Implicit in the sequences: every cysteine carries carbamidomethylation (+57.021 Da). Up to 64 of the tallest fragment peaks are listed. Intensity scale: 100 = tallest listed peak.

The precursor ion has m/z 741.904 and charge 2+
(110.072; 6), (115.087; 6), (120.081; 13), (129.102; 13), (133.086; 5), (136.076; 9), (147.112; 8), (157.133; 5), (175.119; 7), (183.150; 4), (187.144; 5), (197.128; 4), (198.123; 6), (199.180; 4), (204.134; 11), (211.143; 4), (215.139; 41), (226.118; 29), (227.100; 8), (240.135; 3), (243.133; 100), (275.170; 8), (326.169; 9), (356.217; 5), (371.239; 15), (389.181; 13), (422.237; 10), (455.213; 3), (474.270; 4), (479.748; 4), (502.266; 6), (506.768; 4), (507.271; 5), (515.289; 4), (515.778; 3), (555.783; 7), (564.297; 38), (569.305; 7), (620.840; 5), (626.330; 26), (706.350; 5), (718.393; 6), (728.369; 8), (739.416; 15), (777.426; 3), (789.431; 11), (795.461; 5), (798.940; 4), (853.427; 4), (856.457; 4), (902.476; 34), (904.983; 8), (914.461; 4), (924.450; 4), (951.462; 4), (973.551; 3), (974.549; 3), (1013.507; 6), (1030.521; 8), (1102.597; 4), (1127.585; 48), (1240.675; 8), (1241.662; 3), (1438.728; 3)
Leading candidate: IELPQYLGFFAGK
Estimated probability: 0.99
PTMs: none | Molecular formula: C73H107N15O18 | Share of listed intensity explained: 73% | Bonds covered: 11 of 12 | Taxon: Bacillus atrophaeus | Precursor neutral mass: 1481.793 Da | Residues the ladder does not order: I1-E2
Peak identities:
120.081,imm(F)
129.102,y1-H2O
136.076,imm(Y)
147.112,y1
183.150,int(LP-CO)
198.123,int(PQ-CO)
204.134,y2
211.143,int(LP)
215.139,a2
226.118,int(PQ)
243.133,b2
275.170,y3
356.217,b3
389.181,int(PQY)
422.237,y4
502.266,int(LPQY)
515.778,y9²⁺
555.783,y10-NH3²⁺
564.297,y10²⁺
569.305,y5
620.840,y11²⁺
626.330,y6
706.350,int(PQYLGF)
739.416,y7
902.476,y8
1013.507,y9-NH3
1030.521,y9
1127.585,y10
1240.675,y11

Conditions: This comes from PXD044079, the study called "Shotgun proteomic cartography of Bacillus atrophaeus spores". The sample was prepared from Bacillus atrophaeus ATCC 9372. Conditions of this sample: strain: ATCC 9372; material: spores; extract: SDS-PAGE single band, trypsin digest. Proteolysis: trypsin. The peptides were measured on Q Exactive HF.